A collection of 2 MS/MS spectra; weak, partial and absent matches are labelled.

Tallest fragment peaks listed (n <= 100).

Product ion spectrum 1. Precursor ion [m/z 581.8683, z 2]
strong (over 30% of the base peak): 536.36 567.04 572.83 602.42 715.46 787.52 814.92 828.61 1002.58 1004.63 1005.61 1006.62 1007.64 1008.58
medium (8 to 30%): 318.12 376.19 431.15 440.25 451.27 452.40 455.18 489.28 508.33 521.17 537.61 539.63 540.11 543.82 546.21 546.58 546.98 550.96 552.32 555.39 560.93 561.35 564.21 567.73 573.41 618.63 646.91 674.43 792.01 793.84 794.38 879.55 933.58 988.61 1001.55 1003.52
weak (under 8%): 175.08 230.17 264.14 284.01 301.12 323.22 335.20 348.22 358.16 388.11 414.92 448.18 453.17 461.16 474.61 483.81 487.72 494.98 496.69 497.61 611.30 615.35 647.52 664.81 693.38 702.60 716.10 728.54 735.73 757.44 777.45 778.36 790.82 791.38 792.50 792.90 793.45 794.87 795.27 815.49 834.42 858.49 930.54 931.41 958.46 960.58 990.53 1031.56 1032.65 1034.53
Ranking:
- (+304.21)-ALLLIC(+57.02)R, probability 75%
- (+304.21)-ALLLLC(+57.02)R, probability 25%
Fragment matches (first sequence): 175.08: y1; 318.12: y2-NH3; 335.20: y2; 348.22: a1; 376.19: b1; 431.15: y3-NH3; 448.18: y3; 489.28: b2; 561.35: y4; 572.83: p-H2O++; 602.42: b3; 674.43: y5; 715.46: b4; 787.52: y6; 828.61: b5; 960.58: a6; 988.61: b6

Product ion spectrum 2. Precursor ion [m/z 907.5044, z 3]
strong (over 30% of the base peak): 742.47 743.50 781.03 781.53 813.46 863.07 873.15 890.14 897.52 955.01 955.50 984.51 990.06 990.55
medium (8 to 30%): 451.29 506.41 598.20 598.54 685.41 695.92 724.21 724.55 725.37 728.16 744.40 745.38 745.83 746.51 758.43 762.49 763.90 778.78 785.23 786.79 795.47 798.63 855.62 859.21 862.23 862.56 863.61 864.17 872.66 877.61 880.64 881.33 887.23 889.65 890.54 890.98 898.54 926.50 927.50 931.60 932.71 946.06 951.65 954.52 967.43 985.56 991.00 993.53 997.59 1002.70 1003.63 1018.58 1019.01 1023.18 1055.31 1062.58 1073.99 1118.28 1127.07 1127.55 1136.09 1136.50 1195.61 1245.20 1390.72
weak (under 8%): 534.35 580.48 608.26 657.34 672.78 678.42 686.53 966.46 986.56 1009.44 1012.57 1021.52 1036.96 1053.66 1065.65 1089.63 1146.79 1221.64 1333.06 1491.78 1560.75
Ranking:
- (+304.21)-MNYLASPPLVVAYALAGSM(+15.99)K(+304.21), probability 50%
- (+304.21)-MNYLASPPLVVAYAIAGSM(+15.99)K(+304.21), probability 50%
Fragment matches (first sequence): 451.29: y1; 685.41: y3; 686.53: y3 M+1; 695.92: b10++; 725.37: y4-NH3; 742.47: y4; 743.50: y4 M+1; 745.38: b11++; 781.03: b12++; 795.47: y5-H2O; 813.46: y5; 862.56: b13++; 897.52: b5; 898.54: b5 M+1; 926.50: y6; 927.50: y6 M+1; 955.01: b15++; 966.46: b6-H2O; 984.51: b6; 990.55: b16++; 997.59: y7; 1018.58: b17++; 1136.09: b19++; 1390.72: b10; 1560.75: b12

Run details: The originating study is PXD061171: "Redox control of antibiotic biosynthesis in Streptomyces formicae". Sample species: Streptomyces formicae. Experimental condition: material: whole-cell biomass; medium: SFM agar; time: 5 days growth. Proteolysis: trypsin. Note that the data were acquired on Orbitrap Eclipse with CID fragmentation. Expect fragment mass errors of up to 0.5 m/z.